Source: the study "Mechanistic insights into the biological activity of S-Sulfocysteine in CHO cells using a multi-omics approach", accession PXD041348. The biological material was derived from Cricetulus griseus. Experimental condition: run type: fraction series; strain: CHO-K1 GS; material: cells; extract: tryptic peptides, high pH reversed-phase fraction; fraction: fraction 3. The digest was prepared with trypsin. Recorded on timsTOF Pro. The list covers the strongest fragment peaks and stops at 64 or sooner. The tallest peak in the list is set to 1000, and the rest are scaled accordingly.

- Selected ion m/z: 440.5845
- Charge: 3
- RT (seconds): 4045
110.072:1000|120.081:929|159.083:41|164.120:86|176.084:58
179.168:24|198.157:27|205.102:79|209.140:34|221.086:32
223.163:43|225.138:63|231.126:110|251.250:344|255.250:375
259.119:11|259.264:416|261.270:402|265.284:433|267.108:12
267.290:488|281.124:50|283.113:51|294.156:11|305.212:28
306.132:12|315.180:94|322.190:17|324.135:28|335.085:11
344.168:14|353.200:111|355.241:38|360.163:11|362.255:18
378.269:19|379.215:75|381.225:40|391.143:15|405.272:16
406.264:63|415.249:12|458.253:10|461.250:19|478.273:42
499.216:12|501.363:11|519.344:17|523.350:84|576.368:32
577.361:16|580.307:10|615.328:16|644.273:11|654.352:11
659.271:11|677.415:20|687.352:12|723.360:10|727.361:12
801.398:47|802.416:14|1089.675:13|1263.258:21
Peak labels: {"110.07": "immonium H", "120.08": "immonium F", "231.13": "y4-17^2", "294.16": "HVG internal", "305.21": "whole tag", "322.19": "y2", "378.27": "a1", "379.22": "y3", "406.26": "b1", "461.25": "y4-17", "478.27": "y4", "519.34": "b2", "576.37": "b3", "615.33": "y5", "727.36": "y6-17", "801.40": "y7"}
Assignment: (tmtpro)-TLGEHVGFR 99%
Modified residues: a TMTpro tag on the N-terminus; Molecular formula: C53[13C]7H95N15[15N]2O16; Monoisotopic mass: 1318.7318 Da; Mass error: -0.1 ppm; Explained intensity: 39%; Cleavages seen: 7 of 8; Precursor neutral mass: 1318.732 Da